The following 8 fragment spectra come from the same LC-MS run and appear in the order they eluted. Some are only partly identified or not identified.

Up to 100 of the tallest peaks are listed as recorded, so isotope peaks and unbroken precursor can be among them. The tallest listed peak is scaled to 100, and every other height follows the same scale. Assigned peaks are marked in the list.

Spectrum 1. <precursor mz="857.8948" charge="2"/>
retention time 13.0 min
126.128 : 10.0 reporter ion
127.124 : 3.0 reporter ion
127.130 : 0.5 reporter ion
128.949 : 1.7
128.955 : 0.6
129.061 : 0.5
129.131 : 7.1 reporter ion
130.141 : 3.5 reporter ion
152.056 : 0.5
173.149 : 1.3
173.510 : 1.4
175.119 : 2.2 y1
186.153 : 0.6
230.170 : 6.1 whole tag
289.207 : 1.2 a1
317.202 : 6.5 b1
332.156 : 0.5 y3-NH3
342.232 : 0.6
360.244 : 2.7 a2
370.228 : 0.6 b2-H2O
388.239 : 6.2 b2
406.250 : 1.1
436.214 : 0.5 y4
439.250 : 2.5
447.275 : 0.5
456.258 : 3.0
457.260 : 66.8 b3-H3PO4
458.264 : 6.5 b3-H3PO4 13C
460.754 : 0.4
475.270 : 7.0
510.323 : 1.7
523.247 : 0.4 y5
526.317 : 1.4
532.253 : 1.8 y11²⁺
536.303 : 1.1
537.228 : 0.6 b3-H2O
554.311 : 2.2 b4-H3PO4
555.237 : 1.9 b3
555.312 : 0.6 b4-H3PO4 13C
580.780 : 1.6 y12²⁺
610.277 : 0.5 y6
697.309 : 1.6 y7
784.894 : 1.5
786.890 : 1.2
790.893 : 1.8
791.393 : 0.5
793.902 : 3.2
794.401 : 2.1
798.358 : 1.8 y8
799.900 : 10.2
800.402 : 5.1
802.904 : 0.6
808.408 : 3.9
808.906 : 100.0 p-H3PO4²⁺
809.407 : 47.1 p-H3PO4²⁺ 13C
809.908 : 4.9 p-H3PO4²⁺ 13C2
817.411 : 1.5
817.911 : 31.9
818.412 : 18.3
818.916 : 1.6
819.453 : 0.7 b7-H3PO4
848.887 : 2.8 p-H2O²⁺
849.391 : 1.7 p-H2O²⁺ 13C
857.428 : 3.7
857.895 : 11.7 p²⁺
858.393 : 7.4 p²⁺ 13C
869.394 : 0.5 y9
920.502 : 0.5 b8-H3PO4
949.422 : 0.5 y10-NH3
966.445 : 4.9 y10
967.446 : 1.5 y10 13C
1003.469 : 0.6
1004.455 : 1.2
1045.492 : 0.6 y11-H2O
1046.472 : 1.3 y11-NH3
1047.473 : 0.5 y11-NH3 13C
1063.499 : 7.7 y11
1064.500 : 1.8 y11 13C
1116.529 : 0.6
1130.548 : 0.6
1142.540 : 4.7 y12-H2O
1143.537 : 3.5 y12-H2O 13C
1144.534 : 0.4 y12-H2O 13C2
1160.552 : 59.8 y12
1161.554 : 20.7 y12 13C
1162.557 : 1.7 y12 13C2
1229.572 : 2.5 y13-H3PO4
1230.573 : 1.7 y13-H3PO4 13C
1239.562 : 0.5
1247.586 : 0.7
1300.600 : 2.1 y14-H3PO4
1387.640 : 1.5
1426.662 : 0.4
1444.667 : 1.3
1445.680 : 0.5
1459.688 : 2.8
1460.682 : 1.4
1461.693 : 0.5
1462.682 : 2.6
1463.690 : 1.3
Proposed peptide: [+229.1629]-SAS[+79.9663]PPPATSSSSSSR
Reliability: confident
Runners-up: nothing close

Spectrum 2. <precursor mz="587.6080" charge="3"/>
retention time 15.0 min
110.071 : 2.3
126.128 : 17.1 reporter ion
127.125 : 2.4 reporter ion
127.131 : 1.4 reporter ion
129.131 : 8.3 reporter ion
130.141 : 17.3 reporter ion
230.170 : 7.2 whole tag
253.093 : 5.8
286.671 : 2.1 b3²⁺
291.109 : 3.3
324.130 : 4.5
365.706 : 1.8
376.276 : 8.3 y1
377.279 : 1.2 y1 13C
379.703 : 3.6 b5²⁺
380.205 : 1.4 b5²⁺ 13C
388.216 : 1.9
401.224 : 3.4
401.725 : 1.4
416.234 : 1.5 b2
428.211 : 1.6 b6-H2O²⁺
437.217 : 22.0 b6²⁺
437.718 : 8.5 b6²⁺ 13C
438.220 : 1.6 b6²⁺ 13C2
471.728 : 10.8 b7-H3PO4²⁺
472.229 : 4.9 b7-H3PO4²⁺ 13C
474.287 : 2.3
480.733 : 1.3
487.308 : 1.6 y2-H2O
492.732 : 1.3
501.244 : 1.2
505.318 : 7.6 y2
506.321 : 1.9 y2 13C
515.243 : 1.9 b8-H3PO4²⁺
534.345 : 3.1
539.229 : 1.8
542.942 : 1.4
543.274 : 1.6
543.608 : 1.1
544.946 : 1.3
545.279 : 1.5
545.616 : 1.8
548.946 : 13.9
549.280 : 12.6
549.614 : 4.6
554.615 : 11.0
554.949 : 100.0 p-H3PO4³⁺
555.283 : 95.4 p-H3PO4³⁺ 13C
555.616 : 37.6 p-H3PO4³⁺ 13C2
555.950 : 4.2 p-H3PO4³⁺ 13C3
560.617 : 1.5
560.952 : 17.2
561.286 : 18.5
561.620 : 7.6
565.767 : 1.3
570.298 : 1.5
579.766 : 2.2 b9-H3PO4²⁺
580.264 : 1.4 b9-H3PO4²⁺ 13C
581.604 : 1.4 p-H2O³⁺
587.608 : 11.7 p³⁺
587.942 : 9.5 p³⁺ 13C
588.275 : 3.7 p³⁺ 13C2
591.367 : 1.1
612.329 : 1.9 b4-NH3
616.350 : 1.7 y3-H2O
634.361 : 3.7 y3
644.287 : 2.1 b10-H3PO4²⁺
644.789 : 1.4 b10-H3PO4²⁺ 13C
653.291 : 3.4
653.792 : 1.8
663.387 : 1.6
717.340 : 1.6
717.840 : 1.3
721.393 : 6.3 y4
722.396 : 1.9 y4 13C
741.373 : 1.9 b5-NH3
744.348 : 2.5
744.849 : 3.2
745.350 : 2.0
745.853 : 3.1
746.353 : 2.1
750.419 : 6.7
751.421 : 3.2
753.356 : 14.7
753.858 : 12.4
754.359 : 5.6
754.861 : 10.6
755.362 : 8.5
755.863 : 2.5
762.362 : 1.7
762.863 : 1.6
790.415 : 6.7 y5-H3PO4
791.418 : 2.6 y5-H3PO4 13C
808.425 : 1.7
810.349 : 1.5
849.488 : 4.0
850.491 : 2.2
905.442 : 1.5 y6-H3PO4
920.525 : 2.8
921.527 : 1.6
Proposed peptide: [+229.1629]-GERGEDS[+79.9663]SEEK[+229.1629]
Reliability: probable
Runners-up: nothing close

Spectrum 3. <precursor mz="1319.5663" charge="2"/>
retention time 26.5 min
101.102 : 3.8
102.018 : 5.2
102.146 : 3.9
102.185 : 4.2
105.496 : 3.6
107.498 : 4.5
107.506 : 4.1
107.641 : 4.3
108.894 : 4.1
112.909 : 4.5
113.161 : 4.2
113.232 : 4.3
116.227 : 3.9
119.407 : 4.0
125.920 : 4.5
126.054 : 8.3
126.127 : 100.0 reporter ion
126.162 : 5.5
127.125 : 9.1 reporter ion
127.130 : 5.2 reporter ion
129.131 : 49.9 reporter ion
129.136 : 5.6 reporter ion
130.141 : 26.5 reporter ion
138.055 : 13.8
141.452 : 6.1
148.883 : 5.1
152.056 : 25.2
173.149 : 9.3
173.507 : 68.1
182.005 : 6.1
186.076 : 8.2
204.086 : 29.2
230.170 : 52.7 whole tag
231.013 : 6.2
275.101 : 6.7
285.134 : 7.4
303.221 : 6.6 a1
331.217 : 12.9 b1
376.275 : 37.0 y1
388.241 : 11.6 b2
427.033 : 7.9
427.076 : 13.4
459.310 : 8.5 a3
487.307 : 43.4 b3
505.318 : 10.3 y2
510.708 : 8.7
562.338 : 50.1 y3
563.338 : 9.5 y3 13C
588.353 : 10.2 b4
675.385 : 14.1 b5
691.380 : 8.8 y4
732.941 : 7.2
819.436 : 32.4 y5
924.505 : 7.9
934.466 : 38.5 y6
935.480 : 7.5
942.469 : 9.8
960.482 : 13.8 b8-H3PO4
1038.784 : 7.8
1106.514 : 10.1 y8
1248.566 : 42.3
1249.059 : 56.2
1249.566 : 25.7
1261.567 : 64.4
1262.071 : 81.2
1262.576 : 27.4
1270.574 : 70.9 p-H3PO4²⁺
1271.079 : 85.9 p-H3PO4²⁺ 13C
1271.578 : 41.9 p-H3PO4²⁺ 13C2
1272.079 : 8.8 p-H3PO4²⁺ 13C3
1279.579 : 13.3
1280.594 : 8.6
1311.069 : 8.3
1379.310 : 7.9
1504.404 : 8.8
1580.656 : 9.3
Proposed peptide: [+229.1629]-TGVTSTS[+79.9663]DSEEEGDDQEGEK[+229.1629]
Reliability: possible
Runners-up: [+229.1629]-TGVTST[+79.9663]SDSEEEGDDQEGEK[+229.1629] [possible]
Too few site-determining ions to place the modification firmly.

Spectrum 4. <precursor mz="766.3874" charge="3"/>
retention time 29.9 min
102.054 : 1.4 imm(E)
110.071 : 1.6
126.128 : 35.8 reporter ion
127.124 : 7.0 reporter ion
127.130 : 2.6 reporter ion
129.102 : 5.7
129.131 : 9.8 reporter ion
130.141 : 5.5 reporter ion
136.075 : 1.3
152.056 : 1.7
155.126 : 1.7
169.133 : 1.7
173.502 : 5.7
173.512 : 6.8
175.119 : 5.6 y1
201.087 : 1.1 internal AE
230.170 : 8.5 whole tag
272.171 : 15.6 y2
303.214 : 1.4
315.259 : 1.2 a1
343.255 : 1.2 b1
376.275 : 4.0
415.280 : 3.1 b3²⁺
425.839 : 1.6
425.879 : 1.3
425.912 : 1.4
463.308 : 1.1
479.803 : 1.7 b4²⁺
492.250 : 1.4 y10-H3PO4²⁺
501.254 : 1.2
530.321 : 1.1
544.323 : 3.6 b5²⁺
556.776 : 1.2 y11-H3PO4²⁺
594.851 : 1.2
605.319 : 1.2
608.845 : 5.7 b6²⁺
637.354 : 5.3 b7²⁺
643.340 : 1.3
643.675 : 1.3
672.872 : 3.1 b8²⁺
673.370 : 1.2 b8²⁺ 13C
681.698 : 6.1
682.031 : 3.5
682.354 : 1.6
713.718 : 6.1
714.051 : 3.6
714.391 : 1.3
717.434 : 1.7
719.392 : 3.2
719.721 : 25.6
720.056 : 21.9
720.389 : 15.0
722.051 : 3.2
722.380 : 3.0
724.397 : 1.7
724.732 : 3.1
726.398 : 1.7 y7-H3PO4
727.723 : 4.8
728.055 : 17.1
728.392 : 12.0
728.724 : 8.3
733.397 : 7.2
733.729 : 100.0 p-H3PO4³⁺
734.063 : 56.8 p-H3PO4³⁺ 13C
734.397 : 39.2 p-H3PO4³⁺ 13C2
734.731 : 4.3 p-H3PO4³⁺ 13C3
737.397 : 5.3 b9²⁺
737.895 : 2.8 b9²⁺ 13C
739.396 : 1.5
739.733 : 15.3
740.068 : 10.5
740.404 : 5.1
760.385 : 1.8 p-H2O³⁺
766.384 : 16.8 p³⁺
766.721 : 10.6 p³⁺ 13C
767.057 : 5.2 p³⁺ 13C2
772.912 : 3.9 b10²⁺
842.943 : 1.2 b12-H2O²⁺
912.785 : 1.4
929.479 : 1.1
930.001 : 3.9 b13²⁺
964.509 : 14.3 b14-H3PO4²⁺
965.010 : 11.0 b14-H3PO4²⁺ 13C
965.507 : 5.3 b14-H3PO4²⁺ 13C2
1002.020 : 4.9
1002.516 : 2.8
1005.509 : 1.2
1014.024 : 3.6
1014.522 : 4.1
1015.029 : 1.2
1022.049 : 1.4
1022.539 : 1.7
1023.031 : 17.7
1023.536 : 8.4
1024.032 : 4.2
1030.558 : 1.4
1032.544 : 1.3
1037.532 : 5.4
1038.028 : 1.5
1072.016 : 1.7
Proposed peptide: [+229.1629]-IK[+229.1629]EEEEGAEASARS[+79.9663]PR
Reliability: probable
Runners-up: nothing close

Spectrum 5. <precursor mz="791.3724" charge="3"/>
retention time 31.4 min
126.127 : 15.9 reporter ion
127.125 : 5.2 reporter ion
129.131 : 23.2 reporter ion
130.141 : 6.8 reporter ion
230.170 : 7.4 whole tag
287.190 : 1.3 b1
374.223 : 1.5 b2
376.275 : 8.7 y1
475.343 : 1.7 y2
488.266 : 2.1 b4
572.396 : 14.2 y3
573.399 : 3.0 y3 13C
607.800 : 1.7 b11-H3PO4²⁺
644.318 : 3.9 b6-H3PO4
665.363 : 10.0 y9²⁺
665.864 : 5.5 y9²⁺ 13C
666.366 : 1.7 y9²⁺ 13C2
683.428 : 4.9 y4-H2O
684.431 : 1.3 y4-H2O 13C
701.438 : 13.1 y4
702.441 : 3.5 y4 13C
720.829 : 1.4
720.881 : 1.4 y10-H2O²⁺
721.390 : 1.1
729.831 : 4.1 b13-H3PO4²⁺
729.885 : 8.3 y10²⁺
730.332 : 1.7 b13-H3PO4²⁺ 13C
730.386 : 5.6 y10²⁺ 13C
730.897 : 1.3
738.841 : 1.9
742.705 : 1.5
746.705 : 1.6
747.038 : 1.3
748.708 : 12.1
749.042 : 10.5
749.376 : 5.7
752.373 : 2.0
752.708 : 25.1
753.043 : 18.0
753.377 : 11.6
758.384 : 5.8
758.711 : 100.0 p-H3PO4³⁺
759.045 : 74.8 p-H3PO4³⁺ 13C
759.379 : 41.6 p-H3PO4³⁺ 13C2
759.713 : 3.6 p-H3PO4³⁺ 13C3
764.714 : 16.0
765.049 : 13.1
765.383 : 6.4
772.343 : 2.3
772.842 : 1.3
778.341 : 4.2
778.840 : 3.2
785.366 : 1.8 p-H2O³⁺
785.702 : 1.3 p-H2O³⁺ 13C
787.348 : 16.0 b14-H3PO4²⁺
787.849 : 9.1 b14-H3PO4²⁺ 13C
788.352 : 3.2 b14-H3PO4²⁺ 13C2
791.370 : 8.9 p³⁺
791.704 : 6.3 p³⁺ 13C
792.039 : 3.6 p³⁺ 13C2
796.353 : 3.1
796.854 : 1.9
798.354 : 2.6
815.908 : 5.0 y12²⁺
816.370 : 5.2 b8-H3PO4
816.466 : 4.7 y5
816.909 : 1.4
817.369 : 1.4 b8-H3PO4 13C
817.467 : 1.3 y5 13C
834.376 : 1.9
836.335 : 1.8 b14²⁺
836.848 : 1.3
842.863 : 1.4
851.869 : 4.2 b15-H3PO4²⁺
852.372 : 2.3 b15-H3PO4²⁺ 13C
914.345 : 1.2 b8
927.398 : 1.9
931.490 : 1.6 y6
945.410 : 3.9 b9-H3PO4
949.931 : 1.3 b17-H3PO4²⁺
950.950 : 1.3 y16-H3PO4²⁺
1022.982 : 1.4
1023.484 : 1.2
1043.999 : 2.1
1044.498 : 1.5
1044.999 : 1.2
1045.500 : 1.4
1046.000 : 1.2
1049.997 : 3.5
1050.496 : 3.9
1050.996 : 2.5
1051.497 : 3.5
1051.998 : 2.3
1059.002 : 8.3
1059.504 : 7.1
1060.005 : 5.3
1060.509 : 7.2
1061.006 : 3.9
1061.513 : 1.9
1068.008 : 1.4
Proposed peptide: [+229.1629]-GSGGSS[+79.9663]GDELREDDEPVK[+229.1629]
Reliability: possible
Runners-up: [+229.1629]-GSGGS[+79.9663]SGDELREDDEPVK[+229.1629] [possible]
Too few site-determining ions to place the modification firmly.

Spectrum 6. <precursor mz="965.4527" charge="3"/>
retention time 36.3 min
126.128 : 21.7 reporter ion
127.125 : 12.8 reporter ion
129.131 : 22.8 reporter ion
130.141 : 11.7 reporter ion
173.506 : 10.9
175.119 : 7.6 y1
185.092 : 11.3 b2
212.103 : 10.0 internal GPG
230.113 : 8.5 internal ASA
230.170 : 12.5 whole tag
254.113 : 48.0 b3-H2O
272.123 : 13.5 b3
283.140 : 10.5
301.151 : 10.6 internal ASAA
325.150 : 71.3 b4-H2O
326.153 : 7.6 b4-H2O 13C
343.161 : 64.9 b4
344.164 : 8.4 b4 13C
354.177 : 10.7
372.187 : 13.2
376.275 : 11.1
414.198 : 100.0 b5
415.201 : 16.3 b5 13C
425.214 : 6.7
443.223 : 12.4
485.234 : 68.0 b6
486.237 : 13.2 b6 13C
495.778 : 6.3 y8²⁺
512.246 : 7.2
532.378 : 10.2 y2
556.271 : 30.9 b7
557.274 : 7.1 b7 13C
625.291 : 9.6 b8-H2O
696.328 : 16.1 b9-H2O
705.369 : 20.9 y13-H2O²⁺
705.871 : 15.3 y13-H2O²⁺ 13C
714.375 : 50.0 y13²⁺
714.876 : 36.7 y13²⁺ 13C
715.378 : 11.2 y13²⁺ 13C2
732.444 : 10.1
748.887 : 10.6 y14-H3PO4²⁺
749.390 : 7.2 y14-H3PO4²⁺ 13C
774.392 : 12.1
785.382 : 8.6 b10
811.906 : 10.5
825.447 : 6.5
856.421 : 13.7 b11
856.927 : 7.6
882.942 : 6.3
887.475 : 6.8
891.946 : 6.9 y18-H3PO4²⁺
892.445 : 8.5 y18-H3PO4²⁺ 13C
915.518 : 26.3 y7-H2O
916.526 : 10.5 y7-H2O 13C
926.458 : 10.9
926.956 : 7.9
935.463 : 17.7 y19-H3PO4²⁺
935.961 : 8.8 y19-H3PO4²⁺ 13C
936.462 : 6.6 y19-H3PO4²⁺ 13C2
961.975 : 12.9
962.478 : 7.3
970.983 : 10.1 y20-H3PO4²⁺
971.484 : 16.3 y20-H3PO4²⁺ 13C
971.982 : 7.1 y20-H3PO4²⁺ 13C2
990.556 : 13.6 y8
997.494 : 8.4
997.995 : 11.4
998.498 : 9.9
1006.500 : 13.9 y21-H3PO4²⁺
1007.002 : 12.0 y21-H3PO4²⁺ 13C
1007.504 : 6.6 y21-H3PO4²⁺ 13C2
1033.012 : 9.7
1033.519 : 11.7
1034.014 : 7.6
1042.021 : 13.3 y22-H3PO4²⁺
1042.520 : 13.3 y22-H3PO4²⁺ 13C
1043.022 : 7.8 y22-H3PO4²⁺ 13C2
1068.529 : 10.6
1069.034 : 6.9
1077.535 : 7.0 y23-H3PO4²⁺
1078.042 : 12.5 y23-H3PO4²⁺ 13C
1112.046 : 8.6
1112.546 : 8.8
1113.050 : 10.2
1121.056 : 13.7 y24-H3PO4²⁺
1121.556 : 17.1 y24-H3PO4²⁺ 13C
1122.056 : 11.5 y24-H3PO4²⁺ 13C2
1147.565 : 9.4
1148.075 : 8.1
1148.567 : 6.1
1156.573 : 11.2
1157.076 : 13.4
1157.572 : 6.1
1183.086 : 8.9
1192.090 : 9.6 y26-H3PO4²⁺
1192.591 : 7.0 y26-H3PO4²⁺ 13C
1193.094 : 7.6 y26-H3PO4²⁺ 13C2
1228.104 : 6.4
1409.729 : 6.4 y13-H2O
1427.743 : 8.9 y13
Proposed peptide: [+42.0106]-AASAAAASAAAASAASGS[+79.9663]PGPGEGSAGGEK[+229.1629]R
Reliability: confident
Runners-up: nothing close

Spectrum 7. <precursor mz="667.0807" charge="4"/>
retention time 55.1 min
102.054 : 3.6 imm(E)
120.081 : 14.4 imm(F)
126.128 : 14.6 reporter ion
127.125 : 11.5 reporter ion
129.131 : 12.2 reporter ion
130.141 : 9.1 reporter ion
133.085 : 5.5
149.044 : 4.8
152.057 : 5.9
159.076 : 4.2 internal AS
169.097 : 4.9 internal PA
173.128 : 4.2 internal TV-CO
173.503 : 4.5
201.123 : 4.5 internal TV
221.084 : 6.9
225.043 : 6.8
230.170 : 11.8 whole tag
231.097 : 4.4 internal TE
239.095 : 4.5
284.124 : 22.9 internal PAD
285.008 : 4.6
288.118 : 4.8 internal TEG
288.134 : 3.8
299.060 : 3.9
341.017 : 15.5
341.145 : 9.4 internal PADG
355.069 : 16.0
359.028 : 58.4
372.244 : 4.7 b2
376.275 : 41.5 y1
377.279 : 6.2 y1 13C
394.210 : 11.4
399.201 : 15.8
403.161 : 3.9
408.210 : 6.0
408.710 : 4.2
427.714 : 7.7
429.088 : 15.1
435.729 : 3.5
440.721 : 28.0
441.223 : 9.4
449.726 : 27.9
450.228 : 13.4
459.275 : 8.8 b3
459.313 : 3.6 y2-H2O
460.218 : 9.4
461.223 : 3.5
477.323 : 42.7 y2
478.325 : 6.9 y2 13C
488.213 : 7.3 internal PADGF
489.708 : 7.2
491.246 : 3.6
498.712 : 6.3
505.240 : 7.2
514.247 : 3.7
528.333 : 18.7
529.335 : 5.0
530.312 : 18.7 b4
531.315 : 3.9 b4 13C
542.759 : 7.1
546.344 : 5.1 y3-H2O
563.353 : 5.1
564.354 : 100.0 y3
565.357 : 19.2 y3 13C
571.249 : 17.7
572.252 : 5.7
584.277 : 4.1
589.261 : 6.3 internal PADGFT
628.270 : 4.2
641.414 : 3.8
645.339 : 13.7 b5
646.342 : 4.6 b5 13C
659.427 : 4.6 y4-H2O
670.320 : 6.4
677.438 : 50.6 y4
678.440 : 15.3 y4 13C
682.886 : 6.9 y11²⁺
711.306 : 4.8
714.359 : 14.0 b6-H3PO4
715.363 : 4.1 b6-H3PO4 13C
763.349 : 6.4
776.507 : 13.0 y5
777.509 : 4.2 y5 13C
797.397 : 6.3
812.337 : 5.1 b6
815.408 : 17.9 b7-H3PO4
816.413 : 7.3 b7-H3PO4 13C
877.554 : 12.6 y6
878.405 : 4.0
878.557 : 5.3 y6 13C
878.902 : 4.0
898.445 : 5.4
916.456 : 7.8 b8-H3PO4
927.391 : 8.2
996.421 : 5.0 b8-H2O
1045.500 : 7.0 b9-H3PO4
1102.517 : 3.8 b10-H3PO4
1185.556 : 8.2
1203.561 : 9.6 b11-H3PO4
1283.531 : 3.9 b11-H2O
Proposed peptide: [+229.1629]-AASADS[+79.9663]TTEGTPADGFTVLSTK[+229.1629]
Reliability: confident
Runners-up: nothing close

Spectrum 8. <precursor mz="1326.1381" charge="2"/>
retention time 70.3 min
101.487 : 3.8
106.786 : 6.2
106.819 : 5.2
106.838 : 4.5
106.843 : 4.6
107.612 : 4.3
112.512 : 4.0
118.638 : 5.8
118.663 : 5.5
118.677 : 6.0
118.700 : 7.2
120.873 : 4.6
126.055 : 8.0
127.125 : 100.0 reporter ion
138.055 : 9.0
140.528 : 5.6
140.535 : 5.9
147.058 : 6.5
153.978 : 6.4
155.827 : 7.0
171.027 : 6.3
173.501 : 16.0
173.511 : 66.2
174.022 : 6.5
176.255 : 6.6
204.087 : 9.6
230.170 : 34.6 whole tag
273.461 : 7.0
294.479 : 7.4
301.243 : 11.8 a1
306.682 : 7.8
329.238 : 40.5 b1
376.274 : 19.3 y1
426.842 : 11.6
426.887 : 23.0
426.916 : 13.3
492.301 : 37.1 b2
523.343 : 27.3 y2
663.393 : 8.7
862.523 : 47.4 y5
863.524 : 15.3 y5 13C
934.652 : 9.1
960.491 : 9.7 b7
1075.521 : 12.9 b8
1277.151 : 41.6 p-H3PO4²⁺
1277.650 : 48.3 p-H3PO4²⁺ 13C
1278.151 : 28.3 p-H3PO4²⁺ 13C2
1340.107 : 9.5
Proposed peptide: [+229.1629]-VYPNGAEDES[+79.9663]AEAFPLEFK[+229.1629]
Reliability: probable
Runners-up: nothing close

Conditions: Species sampled: Homo sapiens. Phosphoproteomic comparison of non-functioning pituitary neuroendocrine tumours grouped as non-invasive/non-recurrent, invasive and recurrent, aiming to find phosphorylation markers of recurrence after surgery. Tumour lysates were pooled per subgroup, TMT 4-plex labelled, combined, fractionated into 12 fractions and each fraction run in duplicate. SDS lysis of frozen tumour tissue, pooling per subgroup, trypsin digestion, TMT 4-plex labelling, basic pH RP fractionation into 12 fractions, TiO2 phosphopeptide enrichment; nanoLC-MS/MS on Orbitrap Fusion/Velos, HCD, data-dependent. Recorded for this sample: material: pituitary tumour tissue; clinical group: non-functioning pituitary tumour; extract: TiO2 phosphopeptide enrichment; tmt channels: non-invasive/non-recurrent (126), invasive (127, 129), recurrent (130); fraction: bRPLC fraction 2. Digested with trypsin. Acquired with HCD fragmentation.